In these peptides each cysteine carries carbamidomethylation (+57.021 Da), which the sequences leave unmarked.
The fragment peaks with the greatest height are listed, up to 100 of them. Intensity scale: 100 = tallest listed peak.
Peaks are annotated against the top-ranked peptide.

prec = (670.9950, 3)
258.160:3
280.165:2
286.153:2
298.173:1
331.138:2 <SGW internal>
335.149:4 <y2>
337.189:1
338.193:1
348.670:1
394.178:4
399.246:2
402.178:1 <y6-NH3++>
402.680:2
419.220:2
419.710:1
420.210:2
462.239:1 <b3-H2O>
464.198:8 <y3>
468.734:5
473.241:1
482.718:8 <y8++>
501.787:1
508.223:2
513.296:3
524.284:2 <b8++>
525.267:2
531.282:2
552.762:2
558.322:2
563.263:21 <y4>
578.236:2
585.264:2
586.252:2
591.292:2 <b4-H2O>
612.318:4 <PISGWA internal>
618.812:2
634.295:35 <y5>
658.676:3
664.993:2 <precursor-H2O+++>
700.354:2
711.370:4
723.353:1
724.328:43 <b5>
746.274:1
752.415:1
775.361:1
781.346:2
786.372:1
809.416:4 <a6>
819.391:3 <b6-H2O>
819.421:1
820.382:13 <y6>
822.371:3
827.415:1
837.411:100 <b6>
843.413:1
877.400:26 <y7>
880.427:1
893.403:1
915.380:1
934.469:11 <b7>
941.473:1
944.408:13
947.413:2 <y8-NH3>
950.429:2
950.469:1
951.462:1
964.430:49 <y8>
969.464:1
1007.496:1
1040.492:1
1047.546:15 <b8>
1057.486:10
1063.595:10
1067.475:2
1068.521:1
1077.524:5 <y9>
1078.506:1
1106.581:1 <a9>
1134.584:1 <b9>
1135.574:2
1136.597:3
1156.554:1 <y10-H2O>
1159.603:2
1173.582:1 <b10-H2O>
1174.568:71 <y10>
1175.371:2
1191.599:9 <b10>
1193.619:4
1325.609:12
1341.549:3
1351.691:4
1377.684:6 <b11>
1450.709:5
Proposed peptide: HK(hib)QEDIPISGWAVECR, probability 90%
Theoretical neutral mass: 2009.9629 Da | Precursor error: +0.1 ppm | Explained intensity: 74% | Bond coverage: 10 of 15 | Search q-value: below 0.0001 | Protein: Propionyl-CoA carboxylase alpha chain, mitochondrial (Pcca, Q91ZA3) | Neutral mass: 2009.963 Da | Order not fixed by the main ion series: H1-D5, C15-R16

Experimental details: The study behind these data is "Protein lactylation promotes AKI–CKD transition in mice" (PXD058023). The sample was prepared from Mus musculus. Peptides were generated by digestion with trypsin. The experiment used timsTOF Pro as its mass spectrometer. Multiply charged fragments may be listed at their singly charged m/z, since the data were charge-deconvoluted.